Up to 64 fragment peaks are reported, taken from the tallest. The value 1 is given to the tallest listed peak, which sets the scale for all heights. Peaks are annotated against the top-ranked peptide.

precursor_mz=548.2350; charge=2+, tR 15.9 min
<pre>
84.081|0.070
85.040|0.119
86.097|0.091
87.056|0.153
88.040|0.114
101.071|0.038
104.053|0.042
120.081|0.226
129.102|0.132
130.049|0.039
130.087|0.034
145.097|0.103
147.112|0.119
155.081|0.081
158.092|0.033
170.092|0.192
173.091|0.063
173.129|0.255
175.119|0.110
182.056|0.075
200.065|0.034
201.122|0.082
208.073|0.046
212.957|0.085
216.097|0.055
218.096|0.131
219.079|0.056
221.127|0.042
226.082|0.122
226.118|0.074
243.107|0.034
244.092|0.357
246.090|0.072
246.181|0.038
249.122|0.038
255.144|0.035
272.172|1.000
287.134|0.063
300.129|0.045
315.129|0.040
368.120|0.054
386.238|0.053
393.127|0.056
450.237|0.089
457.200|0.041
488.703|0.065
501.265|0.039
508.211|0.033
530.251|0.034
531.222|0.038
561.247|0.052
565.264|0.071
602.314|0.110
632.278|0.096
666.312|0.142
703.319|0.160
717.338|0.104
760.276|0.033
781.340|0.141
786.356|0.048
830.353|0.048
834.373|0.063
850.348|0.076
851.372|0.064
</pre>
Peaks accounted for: 147.112 -> y1 +K, 246.181 -> y2 +V, 450.237 -> y4 +GM[Oxidation], 565.264 -> y5 +D, 666.312 -> y6 +T, 781.340 -> y7 +D, 130.049 -> b1 +[Formyl]-T, 244.092 -> b2 +N, 315.129 -> b3 +A, 129.102 -> y1-H2O, 130.087 -> y1-NH3, 386.238 -> y4-CH4SO, 501.265 -> y5-CH4SO, 602.314 -> y6-CH4SO, 717.338 -> y7-CH4SO, 834.373 -> y8-H2O, 226.082 -> b2-H2O, 216.097 -> a2, 287.134 -> a3, 84.081 -> imm(K-NH3), 87.056 -> imm(N), 88.040 -> imm(D), 104.053 -> imm(M)
Likeliest peptide: [Formyl]-TNADTDGM[Oxidation]VK 0.90
Theoretical neutral mass: 1094.4550 Da
Precursor error: +0.4 ppm
Intensity explained: 35%
Backbone bonds with an ion: 8 of 9
Source protein: Dihydrolipoyl dehydrogenase, mitochondrial (DLD, F1N206)
Observed mass: 1094.455 Da
Order not shown by the fragments: G7-M8

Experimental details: The sample is from Bos taurus. Experimental condition: strain: German Holstein; material: kidney cortex and medulla; medium: total mixed ration, 15% crude protein. Protease: trypsin. Measurements were performed with Q Exactive HF as the instrument.